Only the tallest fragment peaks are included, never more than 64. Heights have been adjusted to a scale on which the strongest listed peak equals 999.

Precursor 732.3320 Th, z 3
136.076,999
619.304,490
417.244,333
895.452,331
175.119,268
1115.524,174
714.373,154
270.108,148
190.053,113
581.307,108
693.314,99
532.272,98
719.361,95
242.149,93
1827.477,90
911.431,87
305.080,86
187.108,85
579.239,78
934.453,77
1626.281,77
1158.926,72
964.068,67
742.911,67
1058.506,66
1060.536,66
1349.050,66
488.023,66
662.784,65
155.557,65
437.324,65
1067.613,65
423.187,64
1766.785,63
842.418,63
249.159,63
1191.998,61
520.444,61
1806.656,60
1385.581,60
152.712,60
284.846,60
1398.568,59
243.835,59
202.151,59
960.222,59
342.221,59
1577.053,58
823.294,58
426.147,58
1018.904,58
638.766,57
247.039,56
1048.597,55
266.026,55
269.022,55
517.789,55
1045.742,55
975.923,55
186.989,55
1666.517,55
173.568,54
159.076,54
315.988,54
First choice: ASEYQLN(+0.98)DSAGYYLSDLER (fair, 80%); or ASEYQ(+0.98)LNDSAGYYLSDLER (speculative, 15%)
The peaks do not settle the modification site.
Precursor neutral mass: 2193.974 Da
Peak labels (first sequence): y1 175.119; y3 417.244; y4 532.272; y5 619.304; y7 895.452; y8 1058.506; y9 1115.524; b2 159.076; b5 579.239; y6-H2O 714.373; b3-H2O 270.108; int. QL 242.149; Y immonium 136.076

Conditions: The sample comes from Homo sapiens. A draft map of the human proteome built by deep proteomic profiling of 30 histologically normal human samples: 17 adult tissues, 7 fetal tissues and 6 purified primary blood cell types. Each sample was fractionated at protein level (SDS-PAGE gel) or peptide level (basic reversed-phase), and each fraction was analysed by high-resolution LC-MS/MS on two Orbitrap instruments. The sample: clinical group: histologically normal; time: adult; material: retina; extract: basic reversed-phase peptide fractionation; method: basic reversed-phase fractionation, LTQ Orbitrap Elite; fraction: 02. Enzyme used for proteolysis: trypsin. Fragmentation | HCD.